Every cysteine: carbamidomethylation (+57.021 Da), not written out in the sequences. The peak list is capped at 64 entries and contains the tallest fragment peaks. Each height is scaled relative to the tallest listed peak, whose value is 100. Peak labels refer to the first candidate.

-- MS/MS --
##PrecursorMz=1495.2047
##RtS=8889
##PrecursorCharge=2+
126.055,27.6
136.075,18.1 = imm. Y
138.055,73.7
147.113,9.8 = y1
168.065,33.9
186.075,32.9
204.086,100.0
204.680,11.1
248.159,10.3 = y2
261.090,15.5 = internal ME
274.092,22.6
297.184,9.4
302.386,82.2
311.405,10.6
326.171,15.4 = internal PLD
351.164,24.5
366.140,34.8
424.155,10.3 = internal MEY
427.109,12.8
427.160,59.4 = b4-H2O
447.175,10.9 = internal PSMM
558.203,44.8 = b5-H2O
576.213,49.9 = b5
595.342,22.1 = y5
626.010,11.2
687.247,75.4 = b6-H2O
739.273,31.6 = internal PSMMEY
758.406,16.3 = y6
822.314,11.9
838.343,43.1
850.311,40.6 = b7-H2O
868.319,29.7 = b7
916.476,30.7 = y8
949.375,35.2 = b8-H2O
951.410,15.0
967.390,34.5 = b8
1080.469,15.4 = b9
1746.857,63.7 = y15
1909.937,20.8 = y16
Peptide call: EPSMMEYVLYPLDLYNDSAYYALTK
Est. probability: 0.90
Alternatives: none
Mods: none
Formula: C138H201N27O43S2
Theoretical neutral mass: 2988.3813 Da
Explained intensity: 54%
Bonds covered: 10 of 24
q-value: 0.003

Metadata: The study covers Mus musculus and Rattus norvegicus. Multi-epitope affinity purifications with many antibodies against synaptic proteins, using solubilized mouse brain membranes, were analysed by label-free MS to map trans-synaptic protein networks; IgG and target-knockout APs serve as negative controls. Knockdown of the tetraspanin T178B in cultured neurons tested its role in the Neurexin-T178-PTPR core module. Experimental condition: material: brain membrane fraction; treatment: none (input membranes); method: Q Exactive HF-X, HCD top25. The sample was digested using trypsin. MS/MS fragmentation: HCD.